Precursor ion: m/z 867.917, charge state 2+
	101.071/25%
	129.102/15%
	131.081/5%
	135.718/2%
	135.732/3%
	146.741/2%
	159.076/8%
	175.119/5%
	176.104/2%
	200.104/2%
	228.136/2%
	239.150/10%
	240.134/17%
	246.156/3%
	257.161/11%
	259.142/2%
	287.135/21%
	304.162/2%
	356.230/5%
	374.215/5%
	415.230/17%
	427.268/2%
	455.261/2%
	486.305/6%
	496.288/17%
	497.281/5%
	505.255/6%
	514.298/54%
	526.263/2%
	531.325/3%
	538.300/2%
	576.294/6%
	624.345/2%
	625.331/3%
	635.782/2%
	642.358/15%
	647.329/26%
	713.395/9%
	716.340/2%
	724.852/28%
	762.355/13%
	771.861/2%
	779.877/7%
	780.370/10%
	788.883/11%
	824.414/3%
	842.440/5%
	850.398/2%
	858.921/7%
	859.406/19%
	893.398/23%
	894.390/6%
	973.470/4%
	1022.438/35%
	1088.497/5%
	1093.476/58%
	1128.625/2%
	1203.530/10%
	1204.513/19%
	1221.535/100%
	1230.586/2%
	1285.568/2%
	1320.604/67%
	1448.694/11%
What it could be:
#1 SAQKVQAEMDAAMQAR [confident]
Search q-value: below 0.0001
From protein: Mucin-associated surface protein (MASP) (Amuc_0866, B2UQG4)
Position in protein: 104-119
Taxon: Akkermansia muciniphila
Order taken from the database: S1-A2
Fragment assignments: Q immonium 101.071, a2 131.081, b2 159.076, y1 175.119, AQ internal 200.104, VQ internal 228.136, y2 246.156, QK internal 257.161, a3 259.142, b3 287.135, QKV internal 356.230, y3 374.215, b4 415.230, AQKV internal 427.268, a5 486.305, b5-H2O 496.288, y4 505.255, b5 514.298, y5 576.294, b6-H2O 624.345, b6-NH3 625.331, b6 642.358, y6 647.329, b7 713.395, y13-NH3++ 716.340, y13++ 724.852, y7 762.355, b15-H2O++ 771.861, y14-H2O++ 779.877, y14-NH3++ 780.370, y14++ 788.883, b8 842.440, prec-NH3++ 859.406, y8 893.398, b9 973.470, y9 1022.438, b10 1088.497, y10 1093.476, y11-H2O 1203.530, y11-NH3 1204.513, y11 1221.535, b12 1230.586, y12 1320.604, y13 1448.694

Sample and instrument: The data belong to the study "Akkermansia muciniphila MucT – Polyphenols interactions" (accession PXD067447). Origin (species): Akkermansia muciniphila ATCC BAA-835. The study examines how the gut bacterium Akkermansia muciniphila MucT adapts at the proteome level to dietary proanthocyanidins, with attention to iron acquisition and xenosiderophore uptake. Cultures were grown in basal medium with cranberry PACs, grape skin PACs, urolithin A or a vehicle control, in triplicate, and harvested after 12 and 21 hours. Conditions of this sample: strain: MucT (ATCC BAA-835); material: cells; medium: basal medium; treatment: vehicle control; time: 12 h. Proteins were subjected to digestion with trypsin. Spectra were acquired by HCD fragmentation; the instrument was Orbitrap Exploris 480.